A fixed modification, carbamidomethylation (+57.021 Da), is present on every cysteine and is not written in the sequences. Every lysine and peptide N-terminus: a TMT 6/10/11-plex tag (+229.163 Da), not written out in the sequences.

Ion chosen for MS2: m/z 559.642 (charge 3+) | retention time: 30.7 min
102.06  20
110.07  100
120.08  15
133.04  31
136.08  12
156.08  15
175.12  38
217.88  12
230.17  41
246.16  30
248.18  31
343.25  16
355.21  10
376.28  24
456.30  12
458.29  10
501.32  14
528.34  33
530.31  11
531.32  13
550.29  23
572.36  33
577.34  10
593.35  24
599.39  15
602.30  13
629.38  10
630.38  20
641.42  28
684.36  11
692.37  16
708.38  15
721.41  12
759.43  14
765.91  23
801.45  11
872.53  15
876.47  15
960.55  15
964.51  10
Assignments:
175.12,y1 +R
456.30,y4 +APL
593.35,y5 +H
708.38,y6 +N[Deamidated]
876.47,y8 +PA
528.34,b3 +NLA
641.42,b4 +L
801.45,b5 +C
110.07,immonium H
133.04,immonium C(cam)
230.17,whole tag
Match: NLALCPAN[Deamidated]HAPLR - 98%
Modified residues: deamidation on N8
Elemental formula: C70[13C]4H122N21[15N]O20S
Matched intensity: 42%
Bonds covered: 7 of 12
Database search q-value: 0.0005
From protein: Catenin beta-1 (Ctnnb1, Q9WU82)
Species: Rattus norvegicus

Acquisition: Organism: Rattus norvegicus. The sample: material: adenohypophysis; multiplexed conditions: negative control and GnRH (gonadorelin) treated. The peptides come from proteins digested with trypsin. MS2 spectra: HCD, acquired on Q Exactive HF.